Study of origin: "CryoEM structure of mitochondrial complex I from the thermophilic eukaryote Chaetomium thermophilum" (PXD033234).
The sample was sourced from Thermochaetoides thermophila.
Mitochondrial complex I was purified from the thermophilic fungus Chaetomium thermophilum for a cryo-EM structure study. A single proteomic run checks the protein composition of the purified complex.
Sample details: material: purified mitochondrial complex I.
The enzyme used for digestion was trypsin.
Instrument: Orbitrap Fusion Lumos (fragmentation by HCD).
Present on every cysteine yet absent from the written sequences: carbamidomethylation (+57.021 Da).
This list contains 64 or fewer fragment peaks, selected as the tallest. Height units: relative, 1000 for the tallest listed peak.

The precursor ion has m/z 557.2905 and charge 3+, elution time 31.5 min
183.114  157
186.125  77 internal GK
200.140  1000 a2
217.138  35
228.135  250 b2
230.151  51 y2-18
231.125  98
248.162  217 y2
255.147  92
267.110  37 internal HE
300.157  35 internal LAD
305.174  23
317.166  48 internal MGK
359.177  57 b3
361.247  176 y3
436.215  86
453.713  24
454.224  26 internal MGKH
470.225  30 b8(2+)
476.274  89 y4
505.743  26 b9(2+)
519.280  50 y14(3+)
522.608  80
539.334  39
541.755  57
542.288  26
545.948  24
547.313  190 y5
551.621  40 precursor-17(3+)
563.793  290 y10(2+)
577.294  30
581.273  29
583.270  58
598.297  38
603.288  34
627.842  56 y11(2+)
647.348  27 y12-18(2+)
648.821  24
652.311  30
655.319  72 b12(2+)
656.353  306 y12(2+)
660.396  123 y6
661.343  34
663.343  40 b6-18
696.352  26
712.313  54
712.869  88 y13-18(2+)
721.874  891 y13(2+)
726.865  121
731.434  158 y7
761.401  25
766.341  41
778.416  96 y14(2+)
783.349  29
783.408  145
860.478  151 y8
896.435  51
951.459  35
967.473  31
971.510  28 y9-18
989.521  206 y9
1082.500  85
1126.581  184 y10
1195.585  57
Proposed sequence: NLMGKHEEALADLTK
Posterior probability: 99%
Modifications: none; Chemical formula: C71H120N20O24S; Calculated monoisotopic mass: 1668.8505 Da; Precursor error: -0.5 ppm; Bonds covered: 13 of 14; Source protein: Mitochondrial import receptor subunit-like protein (CTHT_0062880, G0SE88); Position in protein: 346-360; Neutral mass: 1668.850 Da